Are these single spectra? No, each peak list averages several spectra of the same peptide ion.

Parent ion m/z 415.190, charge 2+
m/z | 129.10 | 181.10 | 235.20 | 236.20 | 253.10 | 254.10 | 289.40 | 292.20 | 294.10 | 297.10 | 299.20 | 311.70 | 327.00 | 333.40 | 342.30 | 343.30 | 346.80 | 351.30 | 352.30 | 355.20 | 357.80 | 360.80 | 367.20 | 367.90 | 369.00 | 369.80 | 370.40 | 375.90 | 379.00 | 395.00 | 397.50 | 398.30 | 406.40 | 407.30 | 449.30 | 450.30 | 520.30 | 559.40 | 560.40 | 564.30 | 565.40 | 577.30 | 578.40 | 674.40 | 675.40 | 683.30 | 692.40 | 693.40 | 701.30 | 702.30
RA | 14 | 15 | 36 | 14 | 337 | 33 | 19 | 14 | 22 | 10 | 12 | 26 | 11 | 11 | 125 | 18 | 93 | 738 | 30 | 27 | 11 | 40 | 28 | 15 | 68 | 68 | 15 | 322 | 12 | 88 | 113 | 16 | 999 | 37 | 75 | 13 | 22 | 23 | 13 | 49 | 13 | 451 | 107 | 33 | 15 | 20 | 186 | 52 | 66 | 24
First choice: HDGGC(+57.02)RK
Match confidence: 0.99
Elemental formula: C31H52N14O11S | Share of listed intensity explained: 54% | Cleavages seen: 5 of 6 | Order not shown by the fragments: C5-R6
What each peak is: b2-18 = 235.20 | b2 = 253.10 | b6^2+ = 342.30 | y6^2+ = 346.80 | b4 = 367.20 | precursor-18^2+ = 406.40 | y4 = 520.30 | y5-18 = 559.40 | y5 = 577.30 | y5 isotope = 578.40 | y6-18 = 674.40 | y6 = 692.40 | y6 isotope = 693.40

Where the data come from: The sample was sourced from Gallus gallus. Peptides were fragmented with CID. Low-resolution MS/MS; allow 0.5 m/z on fragment masses.